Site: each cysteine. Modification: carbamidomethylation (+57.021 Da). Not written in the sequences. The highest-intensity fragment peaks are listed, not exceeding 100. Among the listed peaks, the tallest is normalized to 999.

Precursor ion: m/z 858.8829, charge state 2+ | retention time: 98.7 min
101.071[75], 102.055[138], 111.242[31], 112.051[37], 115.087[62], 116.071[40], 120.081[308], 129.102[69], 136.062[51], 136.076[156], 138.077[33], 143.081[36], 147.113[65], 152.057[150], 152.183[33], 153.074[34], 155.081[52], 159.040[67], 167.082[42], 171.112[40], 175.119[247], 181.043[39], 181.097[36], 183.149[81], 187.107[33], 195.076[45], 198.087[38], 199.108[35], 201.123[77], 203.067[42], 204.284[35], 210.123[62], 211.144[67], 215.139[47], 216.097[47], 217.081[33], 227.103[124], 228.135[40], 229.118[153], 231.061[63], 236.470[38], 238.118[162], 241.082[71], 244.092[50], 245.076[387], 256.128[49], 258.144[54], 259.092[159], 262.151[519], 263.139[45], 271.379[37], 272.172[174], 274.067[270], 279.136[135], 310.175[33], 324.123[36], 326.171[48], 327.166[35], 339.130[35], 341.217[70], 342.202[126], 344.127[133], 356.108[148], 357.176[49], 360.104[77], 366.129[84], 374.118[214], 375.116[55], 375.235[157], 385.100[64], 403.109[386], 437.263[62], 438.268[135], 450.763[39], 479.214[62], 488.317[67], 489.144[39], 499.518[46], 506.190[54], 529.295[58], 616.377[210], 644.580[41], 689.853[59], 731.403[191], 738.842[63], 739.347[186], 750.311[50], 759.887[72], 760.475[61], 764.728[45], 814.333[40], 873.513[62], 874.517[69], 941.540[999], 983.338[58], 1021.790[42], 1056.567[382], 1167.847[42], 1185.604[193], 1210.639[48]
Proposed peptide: [+43.0058]-DDEEEDPLDQLISR
Match confidence: 99%
Other candidates: n/a
Molecular formula: C69H109N19O32
Calculated mass: 1715.7486 Da
Precursor mass error: +1.5 ppm
Explained intensity: 44%
Bond coverage: 12 of 13
Protein match: Cytochrome c oxidase assembly factor 4 homolog, mitochondrial (COA4, Q9NYJ1)
Position in protein: 18-31
Organism: Homo sapiens
Neutral mass: 1715.751 Da
What each peak is:
- 101.071: imm(Q)
- 102.055: imm(E)
- 159.040: b1
- 175.119: y1
- 262.151: y2
- 274.067: b2
- 326.171: internal DPL
- 356.108: internal DEE-H2O
- 357.176: internal LDQ
- 374.118: internal DEE
- 375.116: a3
- 375.235: y3
- 385.100: b3-H2O
- 403.109: b3
- 488.317: y4
- 616.377: y5
- 731.403: y6
- 941.540: y8
- 1056.567: y9
- 1185.604: y10

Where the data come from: The sample derives from Homo sapiens. Recorded for this sample: method: Q Exactive. Digest: trypsin. Fragmentation mode: HCD.